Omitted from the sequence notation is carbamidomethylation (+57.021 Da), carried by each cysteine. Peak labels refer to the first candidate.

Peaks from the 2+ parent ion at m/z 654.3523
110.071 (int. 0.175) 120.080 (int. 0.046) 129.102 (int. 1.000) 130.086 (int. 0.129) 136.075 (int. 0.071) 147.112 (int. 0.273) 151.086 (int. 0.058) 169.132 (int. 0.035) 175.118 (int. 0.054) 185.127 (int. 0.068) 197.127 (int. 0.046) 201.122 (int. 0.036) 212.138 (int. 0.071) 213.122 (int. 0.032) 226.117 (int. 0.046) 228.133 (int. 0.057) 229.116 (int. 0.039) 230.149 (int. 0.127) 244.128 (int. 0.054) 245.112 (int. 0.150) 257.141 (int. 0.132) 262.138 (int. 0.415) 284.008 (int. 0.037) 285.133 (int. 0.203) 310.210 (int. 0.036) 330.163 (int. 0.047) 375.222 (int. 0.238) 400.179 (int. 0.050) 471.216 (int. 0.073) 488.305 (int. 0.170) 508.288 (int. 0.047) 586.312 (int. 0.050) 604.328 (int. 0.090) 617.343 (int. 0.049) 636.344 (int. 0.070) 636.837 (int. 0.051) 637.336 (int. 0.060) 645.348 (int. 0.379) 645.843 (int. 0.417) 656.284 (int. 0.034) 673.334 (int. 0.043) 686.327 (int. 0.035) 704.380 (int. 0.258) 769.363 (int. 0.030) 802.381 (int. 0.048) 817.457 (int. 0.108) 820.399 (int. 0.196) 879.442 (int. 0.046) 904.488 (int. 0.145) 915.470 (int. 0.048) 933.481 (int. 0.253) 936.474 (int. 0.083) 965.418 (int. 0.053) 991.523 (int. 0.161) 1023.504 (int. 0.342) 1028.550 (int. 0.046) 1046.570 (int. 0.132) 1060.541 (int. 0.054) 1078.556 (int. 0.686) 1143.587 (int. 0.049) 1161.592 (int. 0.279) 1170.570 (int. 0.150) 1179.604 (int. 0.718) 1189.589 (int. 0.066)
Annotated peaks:
| m/z | ion |
|---|---|
| 147.112 | y1+ +K |
| 262.138 | y2+ +D |
| 375.222 | y3+ +L |
| 488.305 | y4+ +I |
| 617.343 | y5+ +E |
| 704.380 | y6+ +S |
| 817.457 | y7+ +I |
| 904.488 | y8+ +S |
| 991.523 | y9+ +S |
| 1078.556 | y10+ +S |
| 1179.604 | y11+ +T |
| 230.149 | b2+ +KT |
| 604.328 | b6+ |
| 820.399 | b8+ +SE |
| 933.481 | b9+ +I |
| 1046.570 | b10+ +L |
| 1161.592 | b11+ +D |
| 129.102 | y1-H2O+ |
| 130.086 | y1-NH3+ |
| 244.128 | y2-H2O+ |
| 245.112 | y2-NH3+ |
| 1060.541 | y10-H2O+ |
| 212.138 | b2-H2O+ |
| 213.122 | b2-NH3+ |
| 586.312 | b6-H2O+ |
| 915.470 | b9-H2O+ |
| 1028.550 | b10-H2O+ |
| 1143.587 | b11-H2O+ |
| 645.348 | p-H2O++ |
| 645.843 | p-NH3++ |
| 201.122 | SI internal |
| 229.116 | LD internal |
| 330.163 | ISE internal |
Peptide: KTSSSISEILDK, secure
Modifications: none; Theoretical neutral mass: 1306.6980 Da; Precursor error: -6.1 ppm; Matched intensity: 75%; Bonds covered: 11 of 11; Source protein: Protein TESPA1 (TESPA1, A2RU30); Taxon: Homo sapiens; Precursor neutral mass: 1306.690 Da; Order taken from the database: none

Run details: Organism of origin: Homo sapiens. Ion dissociation was performed by HCD.